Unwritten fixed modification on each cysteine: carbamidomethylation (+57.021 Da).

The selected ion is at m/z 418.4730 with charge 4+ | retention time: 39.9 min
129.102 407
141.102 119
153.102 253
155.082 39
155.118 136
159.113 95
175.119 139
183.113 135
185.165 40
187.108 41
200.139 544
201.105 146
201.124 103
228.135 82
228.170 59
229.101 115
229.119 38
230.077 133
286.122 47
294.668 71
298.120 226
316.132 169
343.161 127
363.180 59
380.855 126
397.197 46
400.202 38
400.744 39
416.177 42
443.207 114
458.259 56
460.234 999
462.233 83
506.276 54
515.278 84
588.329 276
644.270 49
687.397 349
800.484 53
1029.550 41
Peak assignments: 155.082 is PG internal, 159.113 is SV-CO internal, 175.119 is y1, 187.108 is SV internal, 200.139 is a2, 201.105 is PM-CO internal, 201.124 is DI-CO internal, 228.135 is b2, 228.170 is VK internal, 229.101 is PM internal, 229.119 is DI internal, 230.077 is ND internal, 286.122 is PGM internal, 294.668 is y5++, 298.120 is PMS-H2O internal, 316.132 is PMS internal, 343.161 is NDI internal, 363.180 is y3, 400.744 is y7++, 416.177 is SVND internal, 443.207 is y4-NH3, 458.259 is y8++, 460.234 is y4, 506.276 is y9-H2O++, 515.278 is y9++, 588.329 is y5, 644.270 is PMSVND internal, 687.397 is y6, 800.484 is y7, 1029.550 is y9
Hits:
1. NIPMSVNDIVKPGMR, probability 0.99
PTMs: none | Calculated mass: 1669.8644 Da | Share of listed intensity explained: 76% | Backbone bonds with an ion: 9 of 14 | Protein match: DnaJ homolog subfamily B member 4 (DNAJB4, Q9UDY4) | Residues: 276-290 | Order not shown by the fragments: N1-I2, P3-V6, G13-M14

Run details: Origin (species): Homo sapiens. Enzyme: trypsin. Fragmentation | HCD.